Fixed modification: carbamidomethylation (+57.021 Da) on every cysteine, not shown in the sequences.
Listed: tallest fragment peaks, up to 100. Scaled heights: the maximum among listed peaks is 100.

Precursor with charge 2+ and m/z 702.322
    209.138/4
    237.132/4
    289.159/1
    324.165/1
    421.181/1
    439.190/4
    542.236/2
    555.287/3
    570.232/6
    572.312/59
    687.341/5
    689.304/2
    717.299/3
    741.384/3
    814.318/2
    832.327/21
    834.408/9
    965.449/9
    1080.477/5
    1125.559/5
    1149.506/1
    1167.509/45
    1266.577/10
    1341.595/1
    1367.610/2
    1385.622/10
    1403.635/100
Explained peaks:
mz,ion
289.159,y3
572.312,y6
687.341,y7
834.408,y8
965.449,y9
1080.477,y10
1167.509,y11
1266.577,y12
237.132,b2
324.165,b3
439.190,b4
570.232,b5
717.299,b6
832.327,b7
555.287,y6-17
1149.506,y11-18
421.181,b4-18
814.318,b7-18
209.138,a2
542.236,a5
689.304,a6
1403.635,p
Match: HVSDMFDPSVGGR, 99%
Calculated mass: 1402.6299 Da | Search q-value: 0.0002 | Taxon: Mus musculus | Residues whose order the peaks leave open: P8-V10, G11-R13

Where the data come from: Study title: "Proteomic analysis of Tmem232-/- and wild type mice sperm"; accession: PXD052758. Sample organism: Mus musculus. The protein sample was treated with trypsin for digestion. Instrument used: timsTOF Pro. These are deconvoluted peaks, so an ion of higher charge, the precursor included, can appear at its 1+ m/z.